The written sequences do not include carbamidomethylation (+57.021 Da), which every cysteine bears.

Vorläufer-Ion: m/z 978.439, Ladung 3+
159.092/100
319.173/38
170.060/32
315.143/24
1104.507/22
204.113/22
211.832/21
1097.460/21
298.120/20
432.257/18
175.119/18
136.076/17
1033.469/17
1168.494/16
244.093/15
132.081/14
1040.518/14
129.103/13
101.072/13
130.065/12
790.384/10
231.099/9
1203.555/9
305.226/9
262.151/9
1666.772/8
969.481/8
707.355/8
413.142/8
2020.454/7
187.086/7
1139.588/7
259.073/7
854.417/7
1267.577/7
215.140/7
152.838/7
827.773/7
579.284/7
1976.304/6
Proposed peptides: {"WQDQSGQDKYSTEIVADQM[Oxidation]QM[Oxidation]LGSR": "90%"}
Chemical formula: C121H189N35O46S2
Calculated monoisotopic mass: 2932.2967 Da
Share of listed intensity explained: 64%
Cleavages seen: 10 of 24
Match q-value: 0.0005
Precursor neutral mass: 2932.295 Da
Marked peaks: 101.072 -> Imm-Q, 136.076 -> Imm-Y, 159.092 -> Imm-W, 175.119 -> y1, 231.099 -> internal TE, 244.093 -> internal QD, 262.151 -> y2, 298.120 -> b2-NH3, 315.143 -> b2, 319.173 -> y3, 413.142 -> b3-NH3, 432.257 -> y4, 579.284 -> y5, 707.355 -> y6, 790.384 -> y7-CH4SO, 1033.469 -> y9-CH4SO, 1097.460 -> y9, 1104.507 -> y10-CH4SO, 1168.494 -> y10, 1267.577 -> y11

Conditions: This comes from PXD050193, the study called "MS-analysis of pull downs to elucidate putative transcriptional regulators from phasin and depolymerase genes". Taxon: Cupriavidus necator H16. Conditions of this sample: strain: Re2058/pCB113 (derived from H16); material: promoter pull-down eluate from crude protein extract; medium: mineral salts medium with canola oil and urea; treatment: promoter DNA pull-down. Protein cleavage by trypsin. Spectrometer: Q Exactive HF. Note that fragments of known charge are reported as if singly charged.